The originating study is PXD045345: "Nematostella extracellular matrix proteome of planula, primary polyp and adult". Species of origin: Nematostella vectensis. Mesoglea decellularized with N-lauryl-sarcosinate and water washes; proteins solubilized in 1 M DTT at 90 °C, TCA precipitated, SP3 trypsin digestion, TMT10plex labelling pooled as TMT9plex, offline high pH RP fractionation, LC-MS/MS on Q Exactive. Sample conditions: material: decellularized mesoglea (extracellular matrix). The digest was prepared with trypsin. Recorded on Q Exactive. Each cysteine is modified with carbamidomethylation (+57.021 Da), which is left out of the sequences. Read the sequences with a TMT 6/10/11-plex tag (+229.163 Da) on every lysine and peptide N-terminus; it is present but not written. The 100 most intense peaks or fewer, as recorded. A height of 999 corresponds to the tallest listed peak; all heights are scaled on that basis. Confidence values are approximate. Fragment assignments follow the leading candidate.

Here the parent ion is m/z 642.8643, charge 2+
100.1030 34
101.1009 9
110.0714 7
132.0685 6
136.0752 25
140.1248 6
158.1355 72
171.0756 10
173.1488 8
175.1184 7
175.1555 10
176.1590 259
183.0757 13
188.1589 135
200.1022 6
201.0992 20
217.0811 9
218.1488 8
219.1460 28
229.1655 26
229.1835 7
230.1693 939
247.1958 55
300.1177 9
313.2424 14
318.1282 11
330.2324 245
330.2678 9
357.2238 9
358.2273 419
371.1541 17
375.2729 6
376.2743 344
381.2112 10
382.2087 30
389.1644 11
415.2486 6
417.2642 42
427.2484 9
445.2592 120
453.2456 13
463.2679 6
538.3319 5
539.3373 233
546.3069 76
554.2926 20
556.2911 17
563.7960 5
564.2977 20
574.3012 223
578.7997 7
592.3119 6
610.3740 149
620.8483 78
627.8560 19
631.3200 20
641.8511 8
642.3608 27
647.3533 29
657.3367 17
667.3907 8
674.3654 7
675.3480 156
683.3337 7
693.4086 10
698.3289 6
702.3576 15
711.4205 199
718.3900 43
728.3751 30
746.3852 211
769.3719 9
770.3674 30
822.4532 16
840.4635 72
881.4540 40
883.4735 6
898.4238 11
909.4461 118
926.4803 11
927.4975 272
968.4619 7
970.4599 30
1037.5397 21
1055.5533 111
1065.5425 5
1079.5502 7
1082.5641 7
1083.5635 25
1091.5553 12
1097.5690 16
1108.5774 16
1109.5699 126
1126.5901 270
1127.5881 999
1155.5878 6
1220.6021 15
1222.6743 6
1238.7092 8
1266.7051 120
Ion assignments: Imm-Y 136.08, int(SE) 217.08, cleaved tag 230.17, int(SET-H2O) 300.12, int(SET) 318.13, a1 330.23, b1 358.23, y1 376.27, int(SETA) 389.16, a2 417.26, b2-H2O 427.25, b2 445.26, y2 539.34, a3 546.31, b3-H2O 556.29, b3 574.30, y3 610.37, a4 647.35, b4-H2O 657.34, b4 675.35, y4-H2O 693.41, y4 711.42, a5 718.39, b5-H2O 728.38, b5 746.39, y5-H2O 822.45, y5 840.46, a6 881.45, b6 909.45, y6 927.50
Suggested sequence: QSETAYK
Posterior probability: 99%
Molecular formula: C51[13C]8H95N11[15N]2O18 | Calculated mass: 1283.7127 Da | Precursor error: +1.0 ppm | Explained intensity: 58% | Backbone bonds with an ion: 6 of 6 | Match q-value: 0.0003 | Protein: 14-3-3 domain-containing protein (NEMVEDRAFT_v1g104509, A7S4S2) | Organism: Nematostella vectensis | Neutral mass: 1283.714 Da | Order not shown by the fragments: none